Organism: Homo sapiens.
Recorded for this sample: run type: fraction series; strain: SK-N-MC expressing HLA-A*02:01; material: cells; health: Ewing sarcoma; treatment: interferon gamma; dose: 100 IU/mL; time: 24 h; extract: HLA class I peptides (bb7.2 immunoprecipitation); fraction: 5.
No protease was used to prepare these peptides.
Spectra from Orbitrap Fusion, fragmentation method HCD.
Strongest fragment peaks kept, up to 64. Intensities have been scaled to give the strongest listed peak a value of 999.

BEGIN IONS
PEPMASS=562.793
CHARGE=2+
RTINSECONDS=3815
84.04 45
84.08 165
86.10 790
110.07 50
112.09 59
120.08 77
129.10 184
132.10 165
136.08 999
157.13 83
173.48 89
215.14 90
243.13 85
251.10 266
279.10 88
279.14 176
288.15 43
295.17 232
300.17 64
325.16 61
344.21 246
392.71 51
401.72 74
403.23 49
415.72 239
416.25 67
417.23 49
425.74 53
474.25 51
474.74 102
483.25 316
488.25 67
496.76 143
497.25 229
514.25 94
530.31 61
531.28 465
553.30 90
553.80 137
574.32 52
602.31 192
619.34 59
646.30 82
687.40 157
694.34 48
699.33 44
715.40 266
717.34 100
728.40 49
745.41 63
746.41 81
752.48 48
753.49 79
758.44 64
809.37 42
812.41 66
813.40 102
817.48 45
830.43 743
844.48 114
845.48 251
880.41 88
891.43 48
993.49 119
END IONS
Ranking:
#1 RMKDALDYL (prob. 99%)
Bond coverage: 7 of 8
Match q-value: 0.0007
Residues the ladder does not order: R1-M2
Peak assignments:
mz,ion
136.08,imm. Y
86.10,imm. L/I
830.43,b7
531.28,b4
251.10,int DY-CO
715.40,b6
415.72,b7++
295.17,y2
497.25,b8++
602.31,b5
84.08,imm. K-NH3
132.10,y1
687.40,a6
993.49,b8
813.40,b7-NH3
514.25,b4-NH3
279.10,int DY
488.25,b8-H2O++
416.25,b3
812.41,b7-H2O
112.09,imm. R-NH3
574.32,a5
288.15,b2